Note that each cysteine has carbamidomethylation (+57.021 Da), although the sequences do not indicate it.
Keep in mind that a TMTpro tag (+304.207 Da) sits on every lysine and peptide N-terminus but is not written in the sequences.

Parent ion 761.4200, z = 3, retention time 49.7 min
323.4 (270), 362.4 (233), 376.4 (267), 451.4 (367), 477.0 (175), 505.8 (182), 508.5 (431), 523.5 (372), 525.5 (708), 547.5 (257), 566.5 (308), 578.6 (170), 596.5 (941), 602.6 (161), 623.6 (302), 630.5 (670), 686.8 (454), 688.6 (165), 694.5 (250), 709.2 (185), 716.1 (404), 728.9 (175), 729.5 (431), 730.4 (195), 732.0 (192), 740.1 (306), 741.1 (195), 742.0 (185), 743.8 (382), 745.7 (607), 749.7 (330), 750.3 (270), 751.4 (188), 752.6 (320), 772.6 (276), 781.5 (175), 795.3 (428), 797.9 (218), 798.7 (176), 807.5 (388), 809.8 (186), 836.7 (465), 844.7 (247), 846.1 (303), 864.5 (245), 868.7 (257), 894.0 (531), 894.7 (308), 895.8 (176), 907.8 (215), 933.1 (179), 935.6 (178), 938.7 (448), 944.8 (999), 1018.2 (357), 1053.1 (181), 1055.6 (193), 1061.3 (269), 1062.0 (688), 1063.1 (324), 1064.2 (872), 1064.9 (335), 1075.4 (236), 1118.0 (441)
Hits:
  ELPTVTTNVQNSQDK | 0.90
PTMs: only the fixed ones; Elemental formula: C85[13C]14H166N22[15N]4O34; Monoisotopic mass: 2281.2411 Da; Organism: Homo sapiens
Peak labels: y1 +K (451.4), y2 +D (566.5), y4 +SQ (781.5), y13(2+) (868.7), b2 +EL (547.5), b5 +PTV (844.7), b9(2+) (630.5), b12(2+) +QNS (795.3), y3 or b10(2+) (694.5)

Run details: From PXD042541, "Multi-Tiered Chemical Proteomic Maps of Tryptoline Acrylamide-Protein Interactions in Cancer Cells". The sample material stems from Homo sapiens. Sample conditions: strain: Ramos; material: cells. The enzyme used for digestion was trypsin. Spectra were acquired by CID fragmentation. Expect fragment mass errors of up to 0.5 m/z.